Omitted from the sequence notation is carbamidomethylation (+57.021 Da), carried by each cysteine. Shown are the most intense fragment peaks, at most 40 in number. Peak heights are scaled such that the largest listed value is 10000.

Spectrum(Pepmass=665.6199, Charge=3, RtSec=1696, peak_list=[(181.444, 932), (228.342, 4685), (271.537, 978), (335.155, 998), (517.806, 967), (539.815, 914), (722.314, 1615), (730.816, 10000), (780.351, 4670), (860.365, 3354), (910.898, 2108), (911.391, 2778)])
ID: SSTCVGCNHLVCRECR
Confidence: highly likely
Other candidates: none
PTMs: only the fixed ones
Elemental formula: C75H127N29O27S4
Explained intensity: 67%
Bonds covered: 5 of 15
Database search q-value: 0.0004
Source protein: Synaptotagmin-like protein 4 (Sytl4, Q9R0Q1)
Location: 77-92
Protein's organism: Mus musculus
What each peak is: 335.155 [y_2+], 722.314 [y_11-NH3++], 730.816 [y_11++], 780.351 [y_12++], 860.365 [y_13++], 910.898 [y_14++]

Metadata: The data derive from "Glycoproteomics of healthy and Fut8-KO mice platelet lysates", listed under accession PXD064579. Source species: Mus musculus. Platelet lysate proteins reduced, alkylated, trypsin digested, desalted on R3-C18 SPE, glycopeptides enriched by ZIC-HILIC-C8 SPE; nanoLC C18 75 min gradient, Orbitrap Exploris 480 positive mode DDA top10 HCD. The sample: material: platelet lysate; extract: HILIC glycopeptide enrichment of tryptic peptides. Peptides were produced with trypsin as the protease. The measurements used Orbitrap Exploris 480 as the mass spectrometer and HCD for fragmentation.